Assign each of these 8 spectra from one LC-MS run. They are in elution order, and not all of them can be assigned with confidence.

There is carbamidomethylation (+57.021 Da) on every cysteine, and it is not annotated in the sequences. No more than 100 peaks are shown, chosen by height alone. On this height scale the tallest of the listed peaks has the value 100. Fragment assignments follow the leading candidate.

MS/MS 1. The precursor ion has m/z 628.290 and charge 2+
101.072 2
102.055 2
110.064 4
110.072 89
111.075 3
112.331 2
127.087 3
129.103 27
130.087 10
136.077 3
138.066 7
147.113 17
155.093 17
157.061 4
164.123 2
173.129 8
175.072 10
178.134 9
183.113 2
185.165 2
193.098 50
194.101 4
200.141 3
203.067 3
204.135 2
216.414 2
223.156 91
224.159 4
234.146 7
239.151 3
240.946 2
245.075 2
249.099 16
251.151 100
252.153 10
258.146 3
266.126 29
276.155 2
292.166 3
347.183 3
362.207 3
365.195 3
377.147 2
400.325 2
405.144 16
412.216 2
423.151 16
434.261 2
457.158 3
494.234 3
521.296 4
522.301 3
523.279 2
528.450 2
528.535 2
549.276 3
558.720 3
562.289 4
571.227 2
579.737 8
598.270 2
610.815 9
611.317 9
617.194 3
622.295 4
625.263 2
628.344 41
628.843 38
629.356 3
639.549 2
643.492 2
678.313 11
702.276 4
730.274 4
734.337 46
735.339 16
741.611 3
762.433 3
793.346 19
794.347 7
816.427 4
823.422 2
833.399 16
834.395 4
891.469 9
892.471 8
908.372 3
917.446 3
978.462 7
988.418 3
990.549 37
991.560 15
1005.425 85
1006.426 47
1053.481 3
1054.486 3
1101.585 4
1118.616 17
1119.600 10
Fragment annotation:
102.055	imm(E)
110.072	imm(H)
111.075	imm(H) M+1
129.103	y1-H2O
130.087	y1-NH3
147.113	y1
223.156	a2
224.159	a2 M+1
251.151	b2
252.153	b2 M+1
258.146	y2-H2O
276.155	y2
457.158	int. PDN(+0.98)E
549.276	y4
617.194	int. PDN(+0.98)EC
678.313	y5
730.274	int. PDN(+0.98)ECI
793.346	y6
794.347	y6 M+1
908.372	y7
1005.425	y8
1006.426	y8 M+1
Shortlist:
1. HLPDN(+0.98)ECIEK, probable, 90%
Elemental formula: C52H82N14O20S
Theoretical neutral mass: 1254.5551 Da
Intensity explained: 47%

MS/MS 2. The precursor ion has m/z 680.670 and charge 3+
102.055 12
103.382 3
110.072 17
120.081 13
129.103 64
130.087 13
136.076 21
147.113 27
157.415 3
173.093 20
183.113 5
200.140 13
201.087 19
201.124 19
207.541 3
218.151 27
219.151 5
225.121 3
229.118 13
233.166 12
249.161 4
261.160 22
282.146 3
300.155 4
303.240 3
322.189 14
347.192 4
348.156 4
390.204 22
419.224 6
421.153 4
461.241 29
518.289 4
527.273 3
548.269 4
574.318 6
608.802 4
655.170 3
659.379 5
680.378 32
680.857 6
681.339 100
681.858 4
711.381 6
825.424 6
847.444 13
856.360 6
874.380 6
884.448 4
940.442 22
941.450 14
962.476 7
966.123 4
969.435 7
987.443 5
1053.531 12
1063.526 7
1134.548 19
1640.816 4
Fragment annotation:
102.055	a1
110.072	imm(H)
129.103	y1-H2O
130.087	y1-NH3
147.113	y1
173.093	a2
200.140	y2-H2O
201.087	b2
201.124	y2-NH3
218.151	y2
229.118	int. LD
347.192	y3
461.241	y4
527.273	y9²⁺
574.318	y5
711.381	y6
825.424	y7
856.360	b8-H2O
874.380	b8
940.442	y8
941.450	y8 M+1
1053.531	y9
Shortlist:
1. EAAKEDETLLDNHLNEAK, secure, 99%
Elemental formula: C85H138N24O34
Theoretical neutral mass: 2038.9807 Da
Intensity explained: 48%

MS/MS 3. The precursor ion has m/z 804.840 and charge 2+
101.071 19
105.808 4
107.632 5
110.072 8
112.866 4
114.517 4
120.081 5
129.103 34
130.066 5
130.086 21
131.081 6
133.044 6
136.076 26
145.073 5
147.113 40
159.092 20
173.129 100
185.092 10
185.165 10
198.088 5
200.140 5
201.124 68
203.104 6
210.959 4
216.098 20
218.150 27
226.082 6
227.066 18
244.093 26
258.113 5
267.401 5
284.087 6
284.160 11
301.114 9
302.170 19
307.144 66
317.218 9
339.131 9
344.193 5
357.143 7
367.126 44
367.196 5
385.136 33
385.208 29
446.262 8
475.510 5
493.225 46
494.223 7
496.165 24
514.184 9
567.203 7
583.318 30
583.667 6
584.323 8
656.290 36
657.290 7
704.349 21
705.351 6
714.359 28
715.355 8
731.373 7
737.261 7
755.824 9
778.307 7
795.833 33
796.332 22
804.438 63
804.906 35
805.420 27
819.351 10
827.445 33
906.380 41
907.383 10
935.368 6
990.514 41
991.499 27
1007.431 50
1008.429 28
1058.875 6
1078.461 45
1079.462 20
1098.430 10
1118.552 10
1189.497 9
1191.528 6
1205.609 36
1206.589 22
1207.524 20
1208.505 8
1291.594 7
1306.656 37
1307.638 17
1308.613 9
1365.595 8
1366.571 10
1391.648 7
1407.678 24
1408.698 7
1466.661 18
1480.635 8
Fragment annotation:
101.071	a1
129.103	y1-H2O
130.086	y1-NH3
133.044	imm(C(cam))
136.076	imm(Y)
147.113	y1
159.092	imm(W)
216.098	a2
226.082	b2-H2O
227.066	b2-NH3
244.093	b2
284.087	b3-NH3
301.114	b3
307.144	y2
385.136	b4-NH3
493.225	y3
514.184	b5-NH3
656.290	y4
657.290	y4 M+1
795.833	prec-H2O²⁺
796.332	prec-H2O²⁺ M+1
819.351	y5
906.380	y6
907.383	y6 M+1
935.368	b9-H2O
1007.431	y7
1008.429	y7 M+1
1078.461	y8
1079.462	y8 M+1
1098.430	b10-H2O
1189.497	y9-H2O
1207.524	y9
1365.595	y11
1480.635	y12
Shortlist:
1. QN(+0.98)GTEATSYYWCK, secure, 99%
Elemental formula: C70H97N17O25S
Theoretical neutral mass: 1607.6562 Da
Intensity explained: 42%

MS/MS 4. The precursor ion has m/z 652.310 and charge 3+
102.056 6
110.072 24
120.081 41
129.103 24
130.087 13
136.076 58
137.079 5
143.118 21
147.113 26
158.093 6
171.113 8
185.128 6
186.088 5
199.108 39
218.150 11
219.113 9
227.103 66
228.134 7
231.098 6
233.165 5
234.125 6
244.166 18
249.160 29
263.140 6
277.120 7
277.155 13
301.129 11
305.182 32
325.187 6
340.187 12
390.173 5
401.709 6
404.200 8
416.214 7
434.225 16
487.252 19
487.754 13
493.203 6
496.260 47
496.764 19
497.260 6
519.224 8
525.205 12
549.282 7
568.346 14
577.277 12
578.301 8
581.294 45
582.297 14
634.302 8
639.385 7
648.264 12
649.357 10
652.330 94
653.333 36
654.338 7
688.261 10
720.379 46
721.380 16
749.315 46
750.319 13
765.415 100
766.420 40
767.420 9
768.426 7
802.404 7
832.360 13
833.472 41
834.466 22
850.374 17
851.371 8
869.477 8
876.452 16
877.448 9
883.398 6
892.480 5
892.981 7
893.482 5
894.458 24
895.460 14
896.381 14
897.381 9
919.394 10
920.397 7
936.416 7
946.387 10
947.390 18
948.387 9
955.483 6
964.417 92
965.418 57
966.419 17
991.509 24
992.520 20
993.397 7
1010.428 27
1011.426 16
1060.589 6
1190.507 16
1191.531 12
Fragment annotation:
102.056	imm(E)
110.072	imm(H)
120.081	imm(F)
129.103	y1-H2O
130.087	y1-NH3
136.076	imm(Y)
137.079	imm(Y) M+1
147.113	y1
185.128	int. LA
199.108	int. PE-CO
218.150	y2
219.113	int. AF
227.103	int. PE
249.160	a2
277.120	int. FE
277.155	b2
301.129	int. YH
305.182	y3
340.187	int. PEL
416.214	y4-H2O
434.225	y4
487.252	y9-H2O²⁺
487.754	y9-H2O²⁺ M+1
496.260	y9²⁺
496.764	y9²⁺ M+1
549.282	a4
577.277	b4
581.294	y5
582.297	y5 M+1
634.302	b5
765.415	y7
766.420	y7 M+1
767.420	y7 M+2
768.426	y7 M+3
832.360	b7-H2O
850.374	b7
851.371	b7 M+1
876.452	y8-H2O
877.448	y8-H2O M+1
894.458	y8
895.460	y8 M+1
936.416	a8
947.390	b8-NH3
948.387	b8-NH3 M+1
964.417	b8
965.418	b8 M+1
966.419	b8 M+2
991.509	y9
992.520	y9 M+1
1190.507	b10
Shortlist:
1. YLYHGN(+0.98)TNPELAFESAK, secure, 99%
Elemental formula: C89H127N21O29
Theoretical neutral mass: 1953.9109 Da
Intensity explained: 63%

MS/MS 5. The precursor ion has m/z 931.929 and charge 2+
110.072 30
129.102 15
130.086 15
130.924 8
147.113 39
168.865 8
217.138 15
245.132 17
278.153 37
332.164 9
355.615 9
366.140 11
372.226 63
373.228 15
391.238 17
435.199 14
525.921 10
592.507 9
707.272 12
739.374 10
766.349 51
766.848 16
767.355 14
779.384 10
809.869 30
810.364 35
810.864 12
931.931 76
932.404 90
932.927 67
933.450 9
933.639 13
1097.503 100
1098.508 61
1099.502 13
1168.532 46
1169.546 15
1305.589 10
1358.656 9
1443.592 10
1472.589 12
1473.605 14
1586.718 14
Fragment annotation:
110.072	imm(H)
129.102	y1-H2O
130.086	y1-NH3
147.113	y1
217.138	a2
245.132	b2
278.153	y2
332.164	b3
373.228	y3-H2O
391.238	y3
435.199	int. PEHA
707.272	int. PAEMYD
766.349	b7
767.355	b7 M+1
809.869	y14²⁺
810.364	y14²⁺ M+1
810.864	y14²⁺ M+2
931.931	prec²⁺
1097.503	y9
1098.508	y9 M+1
1099.502	y9 M+2
1168.532	y10
1305.589	y11
Shortlist:
1. MLSPEHAPAEMYDIMK, secure, 99%
Elemental formula: C81H127N19O25S3
Theoretical neutral mass: 1861.8413 Da
Intensity explained: 63%

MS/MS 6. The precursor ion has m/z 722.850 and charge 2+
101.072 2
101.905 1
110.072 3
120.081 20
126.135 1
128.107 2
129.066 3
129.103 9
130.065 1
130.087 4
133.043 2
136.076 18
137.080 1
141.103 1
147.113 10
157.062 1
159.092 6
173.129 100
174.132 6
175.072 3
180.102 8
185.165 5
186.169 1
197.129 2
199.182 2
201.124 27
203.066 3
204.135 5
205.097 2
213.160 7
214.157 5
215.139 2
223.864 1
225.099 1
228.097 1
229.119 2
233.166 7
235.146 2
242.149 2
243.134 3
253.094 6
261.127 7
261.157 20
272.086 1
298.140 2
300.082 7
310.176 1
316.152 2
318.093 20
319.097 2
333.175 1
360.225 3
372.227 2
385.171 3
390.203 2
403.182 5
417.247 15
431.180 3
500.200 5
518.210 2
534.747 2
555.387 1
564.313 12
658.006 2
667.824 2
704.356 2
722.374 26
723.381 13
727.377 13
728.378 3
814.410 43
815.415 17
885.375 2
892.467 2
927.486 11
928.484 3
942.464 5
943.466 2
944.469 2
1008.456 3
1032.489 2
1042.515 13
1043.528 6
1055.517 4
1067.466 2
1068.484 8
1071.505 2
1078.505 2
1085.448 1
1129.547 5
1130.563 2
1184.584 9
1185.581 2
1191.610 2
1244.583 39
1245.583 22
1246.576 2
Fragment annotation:
120.081	imm(F)
129.103	y1-H2O
130.087	y1-NH3
136.076	imm(Y)
137.080	imm(Y) M+1
147.113	y1
173.129	a2
174.132	a2 M+1
175.072	int. N(+0.98)S-CO
201.124	b2
203.066	int. N(+0.98)S
204.135	y2
205.097	int. FG
229.119	int. LN(+0.98)
261.157	y3
298.140	b3-H2O
300.082	int. N(+0.98)SD-H2O
316.152	b3
318.093	int. N(+0.98)SD
319.097	int. N(+0.98)SD M+1
360.225	y4
385.171	b4-H2O
403.182	b4
417.247	y5
431.180	int. LN(+0.98)SD
500.200	b5-H2O
518.210	b5
564.313	y6
727.377	y7
728.378	y7 M+1
814.410	y8
815.415	y8 M+1
927.486	y9
928.484	y9 M+1
1042.515	y10
1067.466	b10-H2O
1129.547	y11
1244.583	y12
1245.583	y12 M+1
1246.576	y12 M+2
Shortlist:
1. SLN(+0.98)SDISYFGVGGK, secure, 99%
Elemental formula: C64H97N15O23
Theoretical neutral mass: 1443.6882 Da
Intensity explained: 71%

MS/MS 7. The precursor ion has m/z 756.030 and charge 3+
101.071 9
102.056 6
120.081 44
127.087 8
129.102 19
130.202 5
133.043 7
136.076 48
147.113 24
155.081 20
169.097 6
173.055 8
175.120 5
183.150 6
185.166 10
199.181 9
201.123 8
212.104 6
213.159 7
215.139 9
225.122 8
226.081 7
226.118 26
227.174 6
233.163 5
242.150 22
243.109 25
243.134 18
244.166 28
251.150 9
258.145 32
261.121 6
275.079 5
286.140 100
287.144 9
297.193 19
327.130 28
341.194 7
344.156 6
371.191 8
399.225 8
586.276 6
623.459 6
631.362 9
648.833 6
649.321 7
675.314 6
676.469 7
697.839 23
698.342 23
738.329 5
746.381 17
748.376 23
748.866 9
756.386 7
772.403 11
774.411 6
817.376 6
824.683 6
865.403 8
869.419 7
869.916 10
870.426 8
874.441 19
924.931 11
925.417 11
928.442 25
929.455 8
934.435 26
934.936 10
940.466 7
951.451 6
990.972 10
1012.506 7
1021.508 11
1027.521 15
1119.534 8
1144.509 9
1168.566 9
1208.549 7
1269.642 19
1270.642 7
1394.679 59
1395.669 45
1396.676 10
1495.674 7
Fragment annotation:
101.071	imm(Q)
102.056	imm(E)
120.081	imm(F)
129.102	y1-H2O
133.043	imm(C(cam))
147.113	y1
173.055	b2
199.181	int. LL-CO
215.139	int. LE-CO
225.122	int. LE-H2O
227.174	int. LL
243.134	int. LE
244.166	y2
258.145	a3
286.140	b3
287.144	b3 M+1
399.225	b4
631.362	y5
649.321	y10²⁺
697.839	y11²⁺
698.342	y11²⁺ M+1
746.381	y6
748.376	y12²⁺
869.916	y14²⁺
874.441	y7
925.417	y15-H2O²⁺
934.435	y15²⁺
934.936	y15²⁺ M+1
951.451	b9-H2O
990.972	y16²⁺
1021.508	y8
1168.566	y9
1394.679	y11
Shortlist:
1. DGLLEN(+0.98)QTPEFFQDVCKPK, favoured, 65%
2. DGLLENQ(+0.98)TPEFFQDVCKPK, outside chance, 30%
Too few site-determining ions to place the modification firmly.

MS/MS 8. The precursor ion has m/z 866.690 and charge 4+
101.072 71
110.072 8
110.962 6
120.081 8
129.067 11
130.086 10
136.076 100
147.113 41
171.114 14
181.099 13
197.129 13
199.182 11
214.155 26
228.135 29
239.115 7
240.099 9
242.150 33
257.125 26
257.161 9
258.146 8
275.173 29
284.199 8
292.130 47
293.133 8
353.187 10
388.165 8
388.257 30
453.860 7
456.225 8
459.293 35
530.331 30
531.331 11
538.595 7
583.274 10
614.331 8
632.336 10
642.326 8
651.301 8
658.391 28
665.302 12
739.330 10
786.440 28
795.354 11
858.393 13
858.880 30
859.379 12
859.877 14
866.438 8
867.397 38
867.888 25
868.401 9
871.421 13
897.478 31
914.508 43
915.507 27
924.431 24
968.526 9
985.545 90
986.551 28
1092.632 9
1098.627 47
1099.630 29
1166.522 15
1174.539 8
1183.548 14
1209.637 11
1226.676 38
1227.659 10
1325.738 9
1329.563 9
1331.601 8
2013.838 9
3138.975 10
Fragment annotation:
101.072	a1
110.072	imm(H)
130.086	y1-NH3
136.076	imm(Y)
147.113	y1
214.155	a2
228.135	int. QV
242.150	b2
257.125	int. QQ
257.161	y2-H2O
258.146	y2-NH3
275.173	y2
292.130	int. YQ
293.133	int. YQ M+1
353.187	b3-NH3
388.165	int. MQQ
388.257	y3
459.293	y4
530.331	y5
531.331	y5 M+1
583.274	b9-H2O²⁺
658.391	y6
665.302	b10-NH3²⁺
739.330	b11²⁺
786.440	y7
858.393	b13-H2O²⁺
858.880	b13-NH3²⁺
859.379	b13-NH3²⁺ M+1
859.877	b13-NH3²⁺ M+2
866.438	prec⁴⁺
897.478	y8-NH3
914.508	y8
915.507	y8 M+1
968.526	y9-NH3
985.545	y9
986.551	y9 M+1
1098.627	y10
1099.630	y10 M+1
1166.522	b9-NH3
1174.539	b18-NH3²⁺
1183.548	b9
1226.676	y11
1325.738	y12
Shortlist:
1. QLQEQHYQQYMQQLYQVQLAQQQAALQK at M+1, probable, 85%
Elemental formula: C152H236N44O47S
Theoretical neutral mass: 3461.7150 Da
Intensity explained: 77%

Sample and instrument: The biological material was derived from Homo sapiens. Recorded for this sample: material: cell line. The protease here was trypsin. Spectra were acquired by HCD fragmentation.